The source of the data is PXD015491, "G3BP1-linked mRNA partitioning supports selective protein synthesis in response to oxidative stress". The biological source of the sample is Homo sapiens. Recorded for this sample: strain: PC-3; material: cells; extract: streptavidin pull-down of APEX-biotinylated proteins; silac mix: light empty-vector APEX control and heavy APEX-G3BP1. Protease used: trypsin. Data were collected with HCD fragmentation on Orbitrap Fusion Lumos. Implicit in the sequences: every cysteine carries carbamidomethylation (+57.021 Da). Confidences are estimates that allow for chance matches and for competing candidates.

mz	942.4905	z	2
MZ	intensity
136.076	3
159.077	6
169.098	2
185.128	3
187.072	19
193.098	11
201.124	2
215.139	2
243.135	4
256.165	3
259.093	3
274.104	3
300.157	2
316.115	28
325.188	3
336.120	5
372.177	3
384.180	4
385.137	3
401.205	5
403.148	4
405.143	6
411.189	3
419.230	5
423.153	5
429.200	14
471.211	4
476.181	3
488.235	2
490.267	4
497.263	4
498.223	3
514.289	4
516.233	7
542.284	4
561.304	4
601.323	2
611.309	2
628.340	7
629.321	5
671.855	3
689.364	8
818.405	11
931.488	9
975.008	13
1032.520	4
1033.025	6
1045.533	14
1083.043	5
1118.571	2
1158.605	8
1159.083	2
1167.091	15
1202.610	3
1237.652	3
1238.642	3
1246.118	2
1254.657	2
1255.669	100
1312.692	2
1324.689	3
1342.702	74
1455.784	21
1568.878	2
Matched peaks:
mz,ion
185.128,y1 +R(+10.01)
256.165,y2 +A
419.230,y3 +Y
490.267,y4 +A
561.304,y5 +A
689.364,y6 +Q
818.405,y7 +E
931.488,y8 +L
1045.533,y9 +N
1255.669,y11 +PL
628.340,y11²⁺
1342.702,y12 +S
671.855,y12²⁺
1455.784,y13 +L
1568.878,y14 +L
187.072,b2 +GE
316.115,b3 +E
429.200,b4 +L
542.284,b5 +L
629.321,b6 +S
1237.652,y11-H2O
1238.642,y11-NH3
1324.689,y12-H2O
411.189,b4-H2O
611.309,b6-H2O
159.077,a2
401.205,a4
514.289,a5
601.323,a6
201.124,int. LS
215.139,int. EL-CO
243.135,int. EL
259.093,int. EE
325.188,int. PLN
372.177,int. EEL
136.076,imm(Y)
Candidate: GEELLSPLNLEQAAYAR(+10.01), probability 0.99
Modified residues: a heavy SILAC label on R17 | Theoretical neutral mass: 1882.9664 Da | Intensity explained: 75% | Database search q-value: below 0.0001 | Taxon: Homo sapiens | Neutral mass: 1882.966 Da